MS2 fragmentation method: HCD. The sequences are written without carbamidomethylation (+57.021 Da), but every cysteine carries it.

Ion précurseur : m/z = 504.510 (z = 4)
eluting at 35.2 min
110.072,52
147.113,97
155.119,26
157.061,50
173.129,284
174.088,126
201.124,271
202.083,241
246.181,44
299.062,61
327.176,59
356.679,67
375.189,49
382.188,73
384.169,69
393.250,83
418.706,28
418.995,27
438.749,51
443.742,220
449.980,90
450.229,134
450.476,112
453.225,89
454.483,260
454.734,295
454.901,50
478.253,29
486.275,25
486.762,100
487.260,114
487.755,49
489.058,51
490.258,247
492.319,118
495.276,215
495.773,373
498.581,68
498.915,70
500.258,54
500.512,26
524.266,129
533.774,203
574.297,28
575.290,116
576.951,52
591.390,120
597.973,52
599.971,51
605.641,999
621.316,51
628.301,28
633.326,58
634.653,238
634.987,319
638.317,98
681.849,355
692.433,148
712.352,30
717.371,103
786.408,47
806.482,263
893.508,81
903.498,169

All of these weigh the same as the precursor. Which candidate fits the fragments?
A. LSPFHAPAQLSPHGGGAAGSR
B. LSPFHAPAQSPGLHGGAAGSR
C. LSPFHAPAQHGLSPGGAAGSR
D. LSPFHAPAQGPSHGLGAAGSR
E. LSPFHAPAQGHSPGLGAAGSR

Best fit: B
The b and y ion matches total 11 for A, 14 for B, 11 for C, 10 for D and 10 for E.

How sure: 99%
Explained peaks:
ion	m/z
imm H	110.072
a2	173.129
b2	201.124
b6++	327.176
y8++	356.679
PFH internal	382.188
PFHA internal	453.225
y19++++	454.483
y19++++ iso1	454.734
y15+++	454.901
y11++	490.258
parent-NH3++++	500.258
parent-NH3++++ iso1	500.512
y17+++	524.266
y12++	533.774
y7	575.290
y19+++	605.641
PFHAPA internal	621.316
y14++	633.326
y20+++	634.653
y20+++ iso1	634.987
y15++	681.849
y8	712.352
y16++	717.371